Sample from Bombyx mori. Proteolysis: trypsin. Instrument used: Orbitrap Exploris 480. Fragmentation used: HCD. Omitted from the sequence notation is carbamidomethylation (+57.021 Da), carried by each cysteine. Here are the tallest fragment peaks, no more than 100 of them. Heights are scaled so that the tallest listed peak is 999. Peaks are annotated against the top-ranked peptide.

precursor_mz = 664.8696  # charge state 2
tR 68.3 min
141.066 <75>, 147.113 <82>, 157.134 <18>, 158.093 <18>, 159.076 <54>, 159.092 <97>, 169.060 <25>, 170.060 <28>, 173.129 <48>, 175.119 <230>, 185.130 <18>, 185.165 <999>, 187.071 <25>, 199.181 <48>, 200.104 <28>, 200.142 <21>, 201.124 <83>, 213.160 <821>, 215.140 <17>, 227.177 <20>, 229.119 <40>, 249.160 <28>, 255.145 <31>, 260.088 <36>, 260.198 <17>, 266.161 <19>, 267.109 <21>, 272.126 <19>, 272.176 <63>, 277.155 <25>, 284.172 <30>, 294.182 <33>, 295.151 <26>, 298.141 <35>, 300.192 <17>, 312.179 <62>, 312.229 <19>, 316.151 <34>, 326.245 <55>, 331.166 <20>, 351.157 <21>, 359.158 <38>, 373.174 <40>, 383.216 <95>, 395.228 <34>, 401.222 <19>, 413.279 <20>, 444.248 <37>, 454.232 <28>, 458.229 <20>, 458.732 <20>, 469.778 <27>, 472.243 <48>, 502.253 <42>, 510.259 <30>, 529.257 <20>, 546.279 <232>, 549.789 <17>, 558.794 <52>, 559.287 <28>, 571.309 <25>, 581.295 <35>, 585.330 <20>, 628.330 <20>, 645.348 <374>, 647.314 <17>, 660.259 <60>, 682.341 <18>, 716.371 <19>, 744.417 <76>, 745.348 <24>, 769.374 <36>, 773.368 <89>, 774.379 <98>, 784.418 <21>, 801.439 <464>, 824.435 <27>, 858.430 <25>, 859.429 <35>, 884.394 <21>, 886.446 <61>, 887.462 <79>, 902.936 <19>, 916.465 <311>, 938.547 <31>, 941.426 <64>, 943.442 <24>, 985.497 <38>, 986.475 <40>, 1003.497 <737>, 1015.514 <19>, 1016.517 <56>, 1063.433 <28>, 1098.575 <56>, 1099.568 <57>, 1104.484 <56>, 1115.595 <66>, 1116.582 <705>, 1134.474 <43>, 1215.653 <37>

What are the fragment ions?
175.119 -> y1; 312.179 -> y2; 383.216 -> y3; 546.279 -> y4; 645.348 -> y5; 744.417 -> y6; 801.439 -> y7; 401.222 -> y7++; 916.465 -> y8; 458.732 -> y8++; 1003.497 -> y9; 502.253 -> y9++; 1116.582 -> y10; 558.794 -> y10++; 1215.653 -> y11; 213.160 -> b2; 326.245 -> b3; 413.279 -> b4; 585.330 -> b6; 158.093 -> y1-NH3; 295.151 -> y2-NH3; 529.257 -> y4-NH3; 784.418 -> y7-NH3; 986.475 -> y9-NH3; 1098.575 -> y10-H2O; 549.789 -> y10-H2O++; 185.165 -> a2; 173.129 -> int. LS-CO; 201.124 -> int. LS; 260.088 -> int. SDG; 272.126 -> int. DGV; 298.141 -> int. LSD-H2O; 300.192 -> int. VLS; 316.151 -> int. LSD; 359.158 -> int. SDGV; 373.174 -> int. LSDG

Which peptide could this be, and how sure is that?
LVLSDGVVYAHR
Confidence: 99%
Apparently also in the isolation window: IIYGDSTADTFK, charge 2, m/z 665.83; its peaks: 147.113 -> y1; 227.177 -> b2; 294.182 -> y2; 395.228 -> y3; 510.259 -> y4; 581.295 -> y5; 682.341 -> y6; 769.374 -> y7; 941.426 -> y9; 1104.484 -> y10